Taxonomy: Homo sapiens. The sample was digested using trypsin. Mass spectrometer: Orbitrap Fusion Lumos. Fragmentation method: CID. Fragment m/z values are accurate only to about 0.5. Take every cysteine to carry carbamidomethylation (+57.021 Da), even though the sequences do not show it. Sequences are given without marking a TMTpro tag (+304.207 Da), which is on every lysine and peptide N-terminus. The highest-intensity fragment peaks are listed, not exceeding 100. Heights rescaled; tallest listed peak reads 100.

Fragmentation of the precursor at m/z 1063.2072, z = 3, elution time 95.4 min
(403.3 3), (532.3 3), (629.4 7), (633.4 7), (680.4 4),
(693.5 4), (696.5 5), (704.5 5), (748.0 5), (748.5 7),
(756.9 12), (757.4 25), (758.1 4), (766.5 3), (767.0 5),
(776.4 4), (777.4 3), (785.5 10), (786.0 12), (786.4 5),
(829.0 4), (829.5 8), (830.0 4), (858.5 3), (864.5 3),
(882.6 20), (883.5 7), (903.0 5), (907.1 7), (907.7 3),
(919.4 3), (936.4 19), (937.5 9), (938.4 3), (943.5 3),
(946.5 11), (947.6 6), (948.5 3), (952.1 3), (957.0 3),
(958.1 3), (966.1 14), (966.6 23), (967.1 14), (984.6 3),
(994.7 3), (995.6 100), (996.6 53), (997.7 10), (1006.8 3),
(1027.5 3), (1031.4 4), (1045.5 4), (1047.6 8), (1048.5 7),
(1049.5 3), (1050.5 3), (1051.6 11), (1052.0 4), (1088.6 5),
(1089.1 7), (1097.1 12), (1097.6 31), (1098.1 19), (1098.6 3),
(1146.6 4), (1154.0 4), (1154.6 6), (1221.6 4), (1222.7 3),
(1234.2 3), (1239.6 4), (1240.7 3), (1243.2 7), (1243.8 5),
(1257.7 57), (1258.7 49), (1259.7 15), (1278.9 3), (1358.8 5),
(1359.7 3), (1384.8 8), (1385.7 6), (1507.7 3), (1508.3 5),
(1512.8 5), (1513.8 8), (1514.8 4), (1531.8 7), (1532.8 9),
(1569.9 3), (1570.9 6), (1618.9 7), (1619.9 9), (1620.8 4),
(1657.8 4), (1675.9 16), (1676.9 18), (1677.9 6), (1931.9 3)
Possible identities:
- YEVSVIPEYFSGPGTPLTGNAATEEVR | confident
PTMs: only the fixed ones; Calculated monoisotopic mass: 3186.6046 Da; Precursor error: -1.5 ppm; Bond coverage: 16 of 26; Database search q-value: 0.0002; Protein match: Collagen alpha-1(XII) chain (COL12A1, Q99715); Residues: 788-814; Taxon: Homo sapiens
Ion assignments:
- 403.3: y3+
- 532.3: y4+
- 629.4: y12++
- 633.4: y5+
- 696.5: b3+
- 704.5: y6+
- 756.9: y15++
- 785.5: y16++
- 829.0: y17++
- 882.6: b5+
- 883.5: b5+ M+1
- 946.5: y9+
- 947.6: y9+ M+1
- 966.1: b15++
- 995.6: b6+
- 996.6: b6+ M+1
- 1047.6: y10+
- 1097.1: y21++
- 1221.6: b8+
- 1222.7: b8+ M+1
- 1257.7: y12+
- 1258.7: y12+ M+1
- 1358.8: y13+
- 1359.7: y13+ M+1
- 1384.8: b9+
- 1385.7: b9+ M+1
- 1512.8: y15+
- 1513.8: b10-H2O+
- 1514.8: b10-H2O+ M+1
- 1531.8: b10+
- 1569.9: y16+
- 1618.9: b11+
- 1675.9: b12+
- 1676.9: b12+ M+1